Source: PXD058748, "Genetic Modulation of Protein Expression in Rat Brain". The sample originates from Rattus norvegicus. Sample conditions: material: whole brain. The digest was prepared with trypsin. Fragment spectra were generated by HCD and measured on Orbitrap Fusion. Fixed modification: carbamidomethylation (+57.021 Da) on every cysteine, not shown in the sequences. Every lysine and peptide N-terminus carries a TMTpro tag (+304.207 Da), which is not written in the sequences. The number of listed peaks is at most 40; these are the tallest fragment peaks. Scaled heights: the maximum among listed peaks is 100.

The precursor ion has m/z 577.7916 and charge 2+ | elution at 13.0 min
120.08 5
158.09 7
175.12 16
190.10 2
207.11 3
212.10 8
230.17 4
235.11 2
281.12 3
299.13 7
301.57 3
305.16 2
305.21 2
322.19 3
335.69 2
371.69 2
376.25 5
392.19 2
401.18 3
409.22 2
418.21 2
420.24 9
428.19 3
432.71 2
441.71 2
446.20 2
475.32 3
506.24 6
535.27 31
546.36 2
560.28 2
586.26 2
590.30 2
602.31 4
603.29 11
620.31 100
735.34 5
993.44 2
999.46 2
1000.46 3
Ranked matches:
1. DDPNSFR [0.99]
Molecular formula: C43[13C]7H76N12[15N]2O17
Matched intensity: 84%
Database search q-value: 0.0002
From protein: Protein transport protein SEC23 (Sec23a, F7F6X6)
Residues: 563-569
Neutral mass: 1153.569 Da
What each peak is:
120.08  immonium F
158.09  y1-NH3
175.12  y1
207.11  int(SF-CO)
212.10  int(PN)
235.11  int(SF)
281.12  int(PNS-H2O)
299.13  int(PNS)
305.16  y2-NH3
305.21  intact tag
322.19  y2
392.19  y3-NH3
409.22  y3
420.24  b1
446.20  int(PNSF)
506.24  y4-NH3
535.27  b2
602.31  y5-H2O
603.29  y5-NH3
620.31  y5
735.34  y6